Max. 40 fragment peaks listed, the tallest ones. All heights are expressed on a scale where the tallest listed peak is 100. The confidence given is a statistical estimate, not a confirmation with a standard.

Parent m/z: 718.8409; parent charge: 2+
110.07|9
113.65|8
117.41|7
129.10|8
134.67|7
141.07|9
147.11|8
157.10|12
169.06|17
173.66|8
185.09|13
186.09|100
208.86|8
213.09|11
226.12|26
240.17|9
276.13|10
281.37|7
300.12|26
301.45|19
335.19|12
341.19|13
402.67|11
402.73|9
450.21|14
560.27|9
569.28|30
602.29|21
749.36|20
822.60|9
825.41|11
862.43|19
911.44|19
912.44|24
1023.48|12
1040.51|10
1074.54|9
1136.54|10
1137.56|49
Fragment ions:
147.11: y1 +K
341.19: y3 +HG
602.29: y6 +SSS
749.36: y7 +F
862.43: y8 +L
1137.56: y10 +FQ
569.28: y10++
185.09: b2 +SP
300.12: b3 +D
129.10: y1-H2O
157.10: a2
110.07: imm. H
Leading candidate: SPDFQLFSSSHGK - very high, 99%
Modifications: none
Matched intensity: 36%
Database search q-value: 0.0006

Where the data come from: In terms of species, the sample is from Sus scrofa domesticus. The protease here was trypsin. The instrument in this experiment was Q Exactive HF; ions were fragmented by HCD.